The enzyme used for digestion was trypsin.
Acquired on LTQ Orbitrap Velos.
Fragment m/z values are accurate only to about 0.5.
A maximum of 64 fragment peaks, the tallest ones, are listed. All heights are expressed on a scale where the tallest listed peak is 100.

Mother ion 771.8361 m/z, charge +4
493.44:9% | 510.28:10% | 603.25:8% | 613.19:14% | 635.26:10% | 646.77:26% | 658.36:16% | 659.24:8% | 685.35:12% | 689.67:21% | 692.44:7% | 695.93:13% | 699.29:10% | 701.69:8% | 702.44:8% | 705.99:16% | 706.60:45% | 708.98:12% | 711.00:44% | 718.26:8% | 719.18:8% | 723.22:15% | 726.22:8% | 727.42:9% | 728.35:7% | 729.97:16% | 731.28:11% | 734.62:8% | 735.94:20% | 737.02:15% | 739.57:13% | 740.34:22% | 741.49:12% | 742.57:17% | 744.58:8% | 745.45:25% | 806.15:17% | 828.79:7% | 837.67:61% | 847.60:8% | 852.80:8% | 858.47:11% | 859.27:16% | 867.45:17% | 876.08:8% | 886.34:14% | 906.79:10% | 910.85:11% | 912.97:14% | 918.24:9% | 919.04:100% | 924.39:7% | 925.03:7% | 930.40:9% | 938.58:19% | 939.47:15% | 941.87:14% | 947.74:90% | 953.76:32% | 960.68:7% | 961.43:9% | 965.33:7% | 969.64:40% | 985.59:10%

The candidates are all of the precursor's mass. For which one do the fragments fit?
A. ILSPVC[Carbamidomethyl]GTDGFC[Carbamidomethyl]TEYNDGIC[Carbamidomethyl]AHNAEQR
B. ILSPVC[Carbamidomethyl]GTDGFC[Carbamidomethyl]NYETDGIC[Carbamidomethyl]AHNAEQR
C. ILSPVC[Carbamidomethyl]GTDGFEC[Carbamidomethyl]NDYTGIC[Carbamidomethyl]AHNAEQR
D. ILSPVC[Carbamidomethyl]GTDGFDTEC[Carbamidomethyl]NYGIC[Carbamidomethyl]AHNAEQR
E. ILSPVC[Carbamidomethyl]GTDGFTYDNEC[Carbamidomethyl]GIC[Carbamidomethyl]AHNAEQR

Result: E, ILSPVC[Carbamidomethyl]GTDGFTYDNEC[Carbamidomethyl]GIC[Carbamidomethyl]AHNAEQR. The b and y ion matches total 13 for A, 12 for B, 13 for C, 12 for D and 17 for E.

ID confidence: confident, 99%
Peaks accounted for:
510.28: b5
706.60: b13(2+)
727.42: b7
837.67: y14(2+)
919.04: y15(2+)
953.76: y25(3+)
965.33: b17(2+)
969.64: y16(2+)